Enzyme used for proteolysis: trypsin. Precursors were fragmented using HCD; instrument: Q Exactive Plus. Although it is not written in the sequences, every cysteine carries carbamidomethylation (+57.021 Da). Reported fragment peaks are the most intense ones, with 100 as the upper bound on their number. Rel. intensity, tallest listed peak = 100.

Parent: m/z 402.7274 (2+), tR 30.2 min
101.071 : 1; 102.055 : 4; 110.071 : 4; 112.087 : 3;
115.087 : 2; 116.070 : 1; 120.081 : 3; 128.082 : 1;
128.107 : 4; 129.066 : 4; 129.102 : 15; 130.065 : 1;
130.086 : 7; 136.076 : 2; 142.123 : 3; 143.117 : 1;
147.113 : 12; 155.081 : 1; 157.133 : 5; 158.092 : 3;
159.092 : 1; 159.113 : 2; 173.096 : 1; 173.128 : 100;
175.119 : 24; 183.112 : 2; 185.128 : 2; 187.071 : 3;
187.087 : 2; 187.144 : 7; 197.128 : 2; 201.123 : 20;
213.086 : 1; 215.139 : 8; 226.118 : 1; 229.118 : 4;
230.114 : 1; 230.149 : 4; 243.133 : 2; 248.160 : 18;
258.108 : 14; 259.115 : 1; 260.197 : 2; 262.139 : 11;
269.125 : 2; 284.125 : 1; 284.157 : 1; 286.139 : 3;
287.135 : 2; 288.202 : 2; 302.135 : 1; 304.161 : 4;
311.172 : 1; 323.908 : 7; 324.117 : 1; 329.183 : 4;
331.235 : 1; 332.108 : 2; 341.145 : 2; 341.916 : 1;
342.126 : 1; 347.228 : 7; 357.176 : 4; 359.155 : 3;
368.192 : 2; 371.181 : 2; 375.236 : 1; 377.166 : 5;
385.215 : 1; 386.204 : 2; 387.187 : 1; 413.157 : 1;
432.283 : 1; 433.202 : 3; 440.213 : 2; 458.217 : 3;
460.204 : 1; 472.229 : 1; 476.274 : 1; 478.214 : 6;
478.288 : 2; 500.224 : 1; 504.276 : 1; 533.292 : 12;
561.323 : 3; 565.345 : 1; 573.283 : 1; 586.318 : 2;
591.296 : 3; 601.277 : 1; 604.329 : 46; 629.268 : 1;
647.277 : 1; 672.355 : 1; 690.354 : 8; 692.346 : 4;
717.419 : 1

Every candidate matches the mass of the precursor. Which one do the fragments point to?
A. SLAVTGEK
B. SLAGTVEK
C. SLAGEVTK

The answer is SLAGEVTK, option C.

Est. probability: 0.99
Explained peaks:
101.071: internal AG-CO
102.055: imm E
129.066: internal AG
129.102: y1-H2O
130.086: y1-NH3
147.113: y1
157.133: internal LA-CO
173.128: a2
183.112: b2-H2O
185.128: internal LA
187.071: internal GE
201.123: b2
229.118: internal EV
230.149: y2-H2O
248.160: y2
258.108: internal AGE
286.139: internal GEV
311.172: b4-H2O
329.183: b4
347.228: y3
357.176: internal AGEV
387.187: internal GEVT
440.213: b5-H2O
476.274: y4
533.292: y5
586.318: y6-H2O
604.329: y6
717.419: y7